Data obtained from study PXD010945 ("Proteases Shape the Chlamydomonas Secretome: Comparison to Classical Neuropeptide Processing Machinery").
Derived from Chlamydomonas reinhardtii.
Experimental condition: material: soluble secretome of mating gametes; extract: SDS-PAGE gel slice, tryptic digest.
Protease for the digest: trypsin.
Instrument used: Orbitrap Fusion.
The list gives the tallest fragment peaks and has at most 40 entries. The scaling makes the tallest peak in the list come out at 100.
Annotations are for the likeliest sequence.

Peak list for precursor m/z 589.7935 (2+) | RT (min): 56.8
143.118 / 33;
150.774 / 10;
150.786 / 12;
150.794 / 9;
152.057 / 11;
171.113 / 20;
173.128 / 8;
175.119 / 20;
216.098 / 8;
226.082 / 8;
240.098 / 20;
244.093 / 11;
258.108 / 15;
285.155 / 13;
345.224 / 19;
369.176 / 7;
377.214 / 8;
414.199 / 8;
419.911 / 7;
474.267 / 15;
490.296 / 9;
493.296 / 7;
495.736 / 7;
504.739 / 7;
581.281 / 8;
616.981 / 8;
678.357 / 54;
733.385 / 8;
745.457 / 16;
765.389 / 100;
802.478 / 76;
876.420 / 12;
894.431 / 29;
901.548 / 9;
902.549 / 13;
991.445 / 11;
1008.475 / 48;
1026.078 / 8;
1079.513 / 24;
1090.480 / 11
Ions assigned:
143.118	a2
171.113	b2
175.119	y1
216.098	int NE-CO
226.082	int NE-H2O
244.093	int NE
285.155	b3
345.224	y3
414.199	b4
474.267	y4
495.736	y9-H2O 2+
504.739	y9 2+
581.281	precursor-NH3 2+
678.357	y6
765.389	y7
876.420	y8-H2O
894.431	y8
991.445	y9-NH3
1008.475	y9
1079.513	y10
Candidate: VANESGFEGLR
Assignment confidence: 99%
Formula: C50H79N15O18
Matched intensity: 63%
Bond coverage: 8 of 10
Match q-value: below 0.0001
Organism: Chlamydomonas reinhardtii
Measured neutral mass: 1177.572 Da
Residues whose order the peaks leave open: G6-F7, G9-L10